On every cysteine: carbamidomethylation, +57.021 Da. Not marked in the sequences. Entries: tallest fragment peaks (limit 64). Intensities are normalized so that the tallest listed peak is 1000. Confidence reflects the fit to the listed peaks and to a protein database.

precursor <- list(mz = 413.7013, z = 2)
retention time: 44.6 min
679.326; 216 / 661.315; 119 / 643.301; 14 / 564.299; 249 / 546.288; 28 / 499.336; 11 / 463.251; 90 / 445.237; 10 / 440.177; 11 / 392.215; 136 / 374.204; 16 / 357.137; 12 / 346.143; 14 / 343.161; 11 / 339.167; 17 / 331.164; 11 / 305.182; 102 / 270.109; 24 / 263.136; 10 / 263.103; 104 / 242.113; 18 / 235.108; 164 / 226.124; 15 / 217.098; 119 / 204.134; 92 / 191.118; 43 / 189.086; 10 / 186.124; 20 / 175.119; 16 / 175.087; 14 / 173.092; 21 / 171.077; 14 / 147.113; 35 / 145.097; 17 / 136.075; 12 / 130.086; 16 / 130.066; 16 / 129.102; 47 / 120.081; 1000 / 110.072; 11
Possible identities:
  FDTASTGK (99%)
Intensity explained: 87%
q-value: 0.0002
Protein match: Fibrinogen alpha chain (FGA, P02671)
Neutral mass: 825.388 Da
Residues the ladder does not order: none
Fragment annotation:
679.326; 216 <y7> / 661.315; 119 <y7-H2O> / 643.301; 14 <none> / 564.299; 249 <y6> / 546.288; 28 <y6-H2O> / 499.336; 11 <none> / 463.251; 90 <y5> / 445.237; 10 <y5-H2O> / 440.177; 11 <none> / 392.215; 136 <y4> / 374.204; 16 <y4-H2O> / 357.137; 12 <none> / 346.143; 14 <b3-H2O> / 343.161; 11 <none> / 339.167; 17 <none> / 331.164; 11 <y7-H2O++> / 305.182; 102 <y3> / 270.109; 24 <none> / 263.136; 10 <none> / 263.103; 104 <b2> / 242.113; 18 <none> / 235.108; 164 <a2> / 226.124; 15 <none> / 217.098; 119 <none> / 204.134; 92 <y2> / 191.118; 43 <none> / 189.086; 10 <int. ST> / 186.124; 20 <y2-H2O> / 175.119; 16 <none> / 175.087; 14 <none> / 173.092; 21 <int. TA> / 171.077; 14 <int. ST-H2O> / 147.113; 35 <y1> / 145.097; 17 <int. TA-CO> / 136.075; 12 <none> / 130.086; 16 <y1-NH3> / 130.066; 16 <none> / 129.102; 47 <y1-H2O> / 120.081; 1000 <imm. F> / 110.072; 11 <none>

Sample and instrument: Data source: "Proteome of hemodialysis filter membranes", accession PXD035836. Sample organism: Homo sapiens. Sample details: material: hemodialysis membrane eluate; clinical group: end stage renal disease; treatment: hemodialysis; extract: chaotropic buffer elution; time: day 5; method: Orbitrap Exploris 480 with FAIMS. Protein digestion was performed with trypsin. Fragmentation by HCD.